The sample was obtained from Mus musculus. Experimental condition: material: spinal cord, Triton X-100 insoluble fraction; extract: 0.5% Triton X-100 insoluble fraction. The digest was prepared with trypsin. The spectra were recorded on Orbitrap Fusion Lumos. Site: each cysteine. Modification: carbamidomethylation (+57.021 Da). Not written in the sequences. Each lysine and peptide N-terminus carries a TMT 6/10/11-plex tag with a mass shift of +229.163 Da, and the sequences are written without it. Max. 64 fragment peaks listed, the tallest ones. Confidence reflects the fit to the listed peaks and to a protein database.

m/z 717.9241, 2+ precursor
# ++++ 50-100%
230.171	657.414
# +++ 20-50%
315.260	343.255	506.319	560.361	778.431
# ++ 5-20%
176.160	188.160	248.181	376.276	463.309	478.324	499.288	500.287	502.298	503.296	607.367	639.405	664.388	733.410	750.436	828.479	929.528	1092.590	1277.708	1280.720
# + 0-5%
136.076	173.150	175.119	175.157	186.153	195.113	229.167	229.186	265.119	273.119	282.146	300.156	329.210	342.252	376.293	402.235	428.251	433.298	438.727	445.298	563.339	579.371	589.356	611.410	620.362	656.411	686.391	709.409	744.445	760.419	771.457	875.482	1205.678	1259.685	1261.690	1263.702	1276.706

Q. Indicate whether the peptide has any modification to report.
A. No, there is none to report.

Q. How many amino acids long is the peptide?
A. 9 residues in total.

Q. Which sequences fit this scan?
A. LYTGNPPSK - 99%

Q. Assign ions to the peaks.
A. [(657.41, "y4"), (230.17, "tag ion"), (343.26, "b1"), (778.43, "b5"), (560.36, "y3"), (315.26, "a1"), (506.32, "b2"), (376.28, "y1"), (664.39, "b4"), (750.44, "a5"), (607.37, "b3"), (929.53, "y7"), (478.32, "a2"), (828.48, "y6"), (463.31, "y2"), (1092.59, "y8"), (639.41, "y4-H2O"), (709.41, "parent-NH3(2+)"), (771.46, "y5"), (136.08, "imm. Y"), (579.37, "a3"), (875.48, "b6"), (329.21, "y4(2+)"), (282.15, "int(PPS)"), (760.42, "b5-H2O"), (195.11, "int(PP)"), (445.30, "y2-H2O"), (589.36, "b3-H2O"), (273.12, "int(TGN)"), (265.12, "int(YT)")]

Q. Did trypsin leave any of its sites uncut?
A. None were missed.

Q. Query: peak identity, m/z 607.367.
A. The ion b3 accounts for m/z 607.367: the first 3 residues (LYT), charge 1+.

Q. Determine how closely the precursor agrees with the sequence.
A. Since the calculated m/z is 717.9215, the error works out to +3.6 ppm.

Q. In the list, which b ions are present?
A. b1, b2, b3, b4, b5 and b6.